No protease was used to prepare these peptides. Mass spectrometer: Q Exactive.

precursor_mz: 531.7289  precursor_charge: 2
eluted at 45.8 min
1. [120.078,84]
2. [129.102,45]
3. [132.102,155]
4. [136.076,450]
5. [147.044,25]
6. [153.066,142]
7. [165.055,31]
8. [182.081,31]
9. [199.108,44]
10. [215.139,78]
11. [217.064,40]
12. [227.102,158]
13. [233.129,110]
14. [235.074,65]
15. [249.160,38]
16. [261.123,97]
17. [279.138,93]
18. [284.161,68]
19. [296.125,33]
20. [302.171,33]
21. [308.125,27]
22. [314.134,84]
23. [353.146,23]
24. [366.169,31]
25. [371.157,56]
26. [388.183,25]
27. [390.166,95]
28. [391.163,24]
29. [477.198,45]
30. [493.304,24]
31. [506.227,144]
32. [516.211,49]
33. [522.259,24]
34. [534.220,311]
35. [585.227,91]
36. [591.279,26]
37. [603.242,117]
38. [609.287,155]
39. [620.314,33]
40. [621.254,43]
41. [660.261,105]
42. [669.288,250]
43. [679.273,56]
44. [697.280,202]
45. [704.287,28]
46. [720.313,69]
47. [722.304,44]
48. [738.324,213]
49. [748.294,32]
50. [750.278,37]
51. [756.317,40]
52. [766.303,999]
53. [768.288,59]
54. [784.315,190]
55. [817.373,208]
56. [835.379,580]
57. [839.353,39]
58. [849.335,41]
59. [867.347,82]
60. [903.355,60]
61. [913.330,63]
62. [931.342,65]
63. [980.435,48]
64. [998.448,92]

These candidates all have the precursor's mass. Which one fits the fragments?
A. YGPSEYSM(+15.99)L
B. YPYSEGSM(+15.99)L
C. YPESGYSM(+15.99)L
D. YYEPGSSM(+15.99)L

C, that is, YPESGYSM(+15.99)L. b and y ions matched in the spectrum: 7 for A, 7 for B, 10 for C and 6 for D.

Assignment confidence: fairly confident
Other candidates: PESGYSM(+15.99)LY (doubtful)
Peak annotations (top candidate): 132.102 -> y1; 136.076 -> imm Y; 199.108 -> internal-PE-CO; 215.139 -> y2-CH4SO; 217.064 -> internal-SM(+15.99)-H2O; 227.102 -> internal-PE; 233.129 -> a2; 235.074 -> internal-SM(+15.99); 261.123 -> b2; 279.138 -> y2; 296.125 -> internal-PES-H2O; 302.171 -> y3-CH4SO; 308.125 -> internal-SGY; 314.134 -> internal-PES; 366.169 -> y3; 371.157 -> internal-PESG; 390.166 -> b3; 477.198 -> b4; 506.227 -> a5; 516.211 -> b5-H2O; 522.259 -> y5-CH4SO; 534.220 -> b5; 609.287 -> y6-CH4SO; 621.254 -> internal-PESGYS; 669.288 -> a6; 679.273 -> b6-H2O; 697.280 -> b6; 756.317 -> a7; 766.303 -> b7-H2O; 784.315 -> b7; 835.379 -> y8-CH4SO; 867.347 -> b8-CH4SO; 903.355 -> a8; 931.342 -> b8